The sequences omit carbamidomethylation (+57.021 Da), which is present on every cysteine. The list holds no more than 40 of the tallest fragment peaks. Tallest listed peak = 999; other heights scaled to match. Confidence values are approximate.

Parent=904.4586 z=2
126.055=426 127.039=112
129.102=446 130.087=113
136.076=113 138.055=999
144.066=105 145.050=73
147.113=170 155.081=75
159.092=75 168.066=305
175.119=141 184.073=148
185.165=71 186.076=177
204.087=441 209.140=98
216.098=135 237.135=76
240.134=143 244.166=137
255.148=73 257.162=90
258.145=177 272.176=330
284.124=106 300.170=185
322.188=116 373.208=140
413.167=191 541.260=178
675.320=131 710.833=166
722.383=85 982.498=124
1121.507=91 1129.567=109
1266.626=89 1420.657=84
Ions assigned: 147.113: y1 | 982.498: y8 | 1129.567: y9 | 1266.626: y10 | 300.170: b2 | 675.320: b10(2+) | 1420.657: b11 | 710.833: b11(2+) | 129.102: y1-H2O | 130.087: y1-NH3 | 257.162: y2-H2O | 258.145: y2-NH3 | 272.176: a2 | 159.092: immonium W
Putative peptide: WIIEHFHEQEALQK
Confidence: 99%
Also possible: none found
Molecular formula: C84H122N22O23; Mass error: -1.5 ppm; Bonds covered: 7 of 13; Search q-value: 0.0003; Precursor neutral mass: 1806.903 Da

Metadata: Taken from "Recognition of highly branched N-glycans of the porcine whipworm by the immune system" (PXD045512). Sample origin: Trichuris suis. Proteins were digested with trypsin. MS/MS acquired on Q Exactive.